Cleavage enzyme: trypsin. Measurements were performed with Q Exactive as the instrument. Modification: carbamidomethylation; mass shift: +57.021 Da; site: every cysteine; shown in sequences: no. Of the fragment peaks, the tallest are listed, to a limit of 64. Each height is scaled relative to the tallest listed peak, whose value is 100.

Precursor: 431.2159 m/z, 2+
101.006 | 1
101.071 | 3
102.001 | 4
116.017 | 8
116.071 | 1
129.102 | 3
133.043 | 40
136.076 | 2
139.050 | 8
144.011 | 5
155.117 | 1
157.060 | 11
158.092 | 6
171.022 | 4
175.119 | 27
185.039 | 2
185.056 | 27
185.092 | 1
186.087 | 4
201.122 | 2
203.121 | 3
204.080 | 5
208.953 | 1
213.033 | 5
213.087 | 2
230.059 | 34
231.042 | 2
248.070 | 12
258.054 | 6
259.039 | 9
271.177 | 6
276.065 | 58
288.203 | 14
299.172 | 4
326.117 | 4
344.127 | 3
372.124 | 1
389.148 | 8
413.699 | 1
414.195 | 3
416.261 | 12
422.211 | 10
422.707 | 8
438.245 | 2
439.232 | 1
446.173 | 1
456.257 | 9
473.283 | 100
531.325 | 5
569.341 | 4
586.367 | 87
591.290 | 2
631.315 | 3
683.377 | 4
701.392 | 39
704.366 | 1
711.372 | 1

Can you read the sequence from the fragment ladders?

Given a precursor m/z of 431.2159 and a charge of 2+, the neutral mass equals 860.417 Da.

y ladder (C-terminus first), start = water + proton (19.018):
y1 175.119: +156.101 = R
y2 288.203: +113.084 = L/I
y3 416.261: +128.058 = Q
y4 473.283: +57.022 = G
y5 586.367: +113.084 = L/I
y6 701.392: +115.025 = D
End of the y ladder to MH+: 160.03 = C(+57.02)

Stepping through the b ions from the N-terminus, beginning from a proton (1.007):
b2 276.065: +275.058 = a gap, perhaps C(+57.02) + D
b3 389.148: +113.083 = L/I
b4 446.173: +57.025 = G
From the final b ion to the full peptide (MH+, water subtracted): 397.24 = a gap, left open

The peptide comes out as CDLGQLR, calculated mass 860.417 Da. The steps do not tell L from I, so the letters chosen there are not shown by the ladders.

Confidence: confident
Fragment ions: 101.071 = immonium Q, 133.043 = a(1), 158.092 = y(1)-NH3, 175.119 = y(1), 186.087 = internal GQ, 248.070 = a(2), 258.054 = b(2)-H2O, 271.177 = y(2)-NH3, 276.065 = b(2), 288.203 = y(2), 299.172 = internal LGQ, 389.148 = b(3), 414.195 = internal DLGQ, 416.261 = y(3), 422.211 = precursor-H2O++, 422.707 = precursor-NH3++, 446.173 = b(4), 456.257 = y(4)-NH3, 473.283 = y(4), 569.341 = y(5)-NH3, 586.367 = y(5), 683.377 = y(6)-H2O, 701.392 = y(6)